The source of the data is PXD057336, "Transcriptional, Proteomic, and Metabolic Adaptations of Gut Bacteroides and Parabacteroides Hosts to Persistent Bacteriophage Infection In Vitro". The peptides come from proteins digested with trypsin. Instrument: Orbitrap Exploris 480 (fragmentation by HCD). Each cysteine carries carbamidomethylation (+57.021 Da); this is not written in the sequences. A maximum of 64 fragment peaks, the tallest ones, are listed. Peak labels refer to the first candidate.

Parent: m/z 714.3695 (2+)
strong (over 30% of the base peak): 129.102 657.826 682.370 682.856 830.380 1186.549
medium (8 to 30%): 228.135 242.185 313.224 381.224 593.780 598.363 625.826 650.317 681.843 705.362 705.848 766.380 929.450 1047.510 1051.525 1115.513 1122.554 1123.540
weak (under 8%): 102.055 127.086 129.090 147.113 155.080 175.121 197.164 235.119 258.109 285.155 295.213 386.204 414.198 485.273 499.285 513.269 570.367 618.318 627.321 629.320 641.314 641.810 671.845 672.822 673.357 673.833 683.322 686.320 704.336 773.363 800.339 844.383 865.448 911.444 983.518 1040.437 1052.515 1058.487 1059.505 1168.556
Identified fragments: 102.055 imm E, 129.102 y(1)-H2O, 147.113 y(1), 235.119 internal PH, 242.185 b(2), 258.109 internal AGE, 295.213 b(3)-H2O, 313.224 b(3), 381.224 y(3), 386.204 internal KAGE, 499.285 b(5), 593.780 y(12) 2+, 625.826 y(13)-CH4SO 2+, 641.314 b(13) 2+, 657.826 y(13) 2+, 682.370 prec-CH4SO 2+, 686.320 y(6), 705.362 prec-H2O 2+, 705.848 prec-NH3 2+, 766.380 y(8)-CH4SO, 773.363 y(7), 830.380 y(8), 865.448 y(9)-CH4SO, 911.444 y(9)-H2O, 929.450 y(9), 983.518 b(11)-CH4SO, 1047.510 b(11), 1058.487 y(10), 1115.513 y(11), 1122.554 y(12)-CH4SO, 1186.549 y(12)
Peptide call: IKAGEVGSSAM[Oxidation]PHK
Certainty: 0.99
Precursor error: +0.4 ppm
Intensity explained: 72%
Bond coverage: 10 of 13
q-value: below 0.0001
Neutral mass: 1426.724 Da
Residues whose order the peaks leave open: S9-M11, P12-H13